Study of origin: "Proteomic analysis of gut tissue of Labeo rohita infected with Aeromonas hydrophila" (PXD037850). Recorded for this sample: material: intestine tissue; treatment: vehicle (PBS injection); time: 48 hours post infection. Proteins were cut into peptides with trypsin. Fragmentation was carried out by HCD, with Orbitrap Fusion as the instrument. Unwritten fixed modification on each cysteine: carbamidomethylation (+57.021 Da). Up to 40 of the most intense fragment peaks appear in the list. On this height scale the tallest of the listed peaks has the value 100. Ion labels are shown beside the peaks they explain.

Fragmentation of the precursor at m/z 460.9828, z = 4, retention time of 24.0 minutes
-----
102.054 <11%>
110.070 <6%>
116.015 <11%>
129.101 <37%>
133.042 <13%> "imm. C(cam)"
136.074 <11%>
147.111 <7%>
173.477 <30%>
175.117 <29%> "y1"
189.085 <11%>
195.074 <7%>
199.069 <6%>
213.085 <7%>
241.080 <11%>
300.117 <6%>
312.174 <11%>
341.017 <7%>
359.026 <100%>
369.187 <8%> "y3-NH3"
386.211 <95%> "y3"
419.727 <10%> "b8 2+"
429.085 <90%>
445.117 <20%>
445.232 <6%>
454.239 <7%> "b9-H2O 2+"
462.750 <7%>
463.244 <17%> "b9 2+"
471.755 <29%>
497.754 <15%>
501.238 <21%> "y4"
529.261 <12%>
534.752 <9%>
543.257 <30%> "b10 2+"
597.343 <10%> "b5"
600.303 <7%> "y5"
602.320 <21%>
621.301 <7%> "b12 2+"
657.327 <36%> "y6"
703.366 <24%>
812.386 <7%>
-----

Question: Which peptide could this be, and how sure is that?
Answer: TRKPNPGSSCVGVDPNR (99%)

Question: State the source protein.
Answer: Carboxypeptidase A1 (ROHU_007428, A0A498NWE3), residues 237 to 253 (shared; other genes: 1).

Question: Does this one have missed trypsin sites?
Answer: missed=1; after R2.